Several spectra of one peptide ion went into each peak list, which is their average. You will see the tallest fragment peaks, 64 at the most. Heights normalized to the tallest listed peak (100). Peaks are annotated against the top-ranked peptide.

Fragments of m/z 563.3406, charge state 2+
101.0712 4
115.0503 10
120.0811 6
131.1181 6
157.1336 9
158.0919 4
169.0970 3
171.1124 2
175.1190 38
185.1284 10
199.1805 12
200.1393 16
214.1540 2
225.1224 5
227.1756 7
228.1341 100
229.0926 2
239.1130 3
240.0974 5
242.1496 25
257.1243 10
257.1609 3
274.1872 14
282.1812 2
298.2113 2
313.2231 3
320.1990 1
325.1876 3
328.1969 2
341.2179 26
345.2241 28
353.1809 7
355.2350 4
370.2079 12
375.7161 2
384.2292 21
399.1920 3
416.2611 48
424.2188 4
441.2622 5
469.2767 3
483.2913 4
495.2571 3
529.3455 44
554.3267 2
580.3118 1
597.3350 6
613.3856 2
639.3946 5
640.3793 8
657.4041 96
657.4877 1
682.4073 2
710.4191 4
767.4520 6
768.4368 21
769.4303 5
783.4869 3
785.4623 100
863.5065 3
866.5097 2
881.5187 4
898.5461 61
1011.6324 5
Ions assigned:
Q immonium	101.07
b(1)	115.05
internal-IA-CO	157.13
y(1)-NH3	158.09
internal-AV	171.11
y(1)	175.12
internal-IA	185.13
internal-IL-CO	199.18
a(2)	200.14
internal-LQ-CO	214.15
internal-IL	227.18
b(2)	228.13
internal-LQ	242.15
internal-QQ	257.12
y(2)-NH3	257.16
y(2)	274.19
a(3)	313.22
y(3)-NH3	328.20
b(3)	341.22
y(3)	345.22
internal-ILQ	355.24
internal-LQQ	370.21
internal-QIAA	384.23
y(4)	416.26
y(8)-NH3^2+	441.26
b(4)	469.28
internal-ILQQ	483.29
y(5)	529.35
b(5)-NH3	580.31
b(5)	597.34
y(6)-NH3	640.38
y(6)	657.40
b(6)	710.42
y(7)-NH3	768.44
y(7)-NH3 isotope	769.43
y(7)	785.46
y(8)-NH3	881.52
y(8)	898.55
y(9)	1011.63
Hits: {"[Carbamyl]-AILQQIAAVR": "firm, 99%"}
Calculated monoisotopic mass: 1124.6666 Da; Cleavages seen: 9 of 9; Protein match: Transcriptional repressor FrmR (frmR, P0AAP3); Protein's organism: Escherichia coli; Order not shown by the fragments: none

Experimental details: Species sampled: Escherichia coli. Ion dissociation was performed by HCD.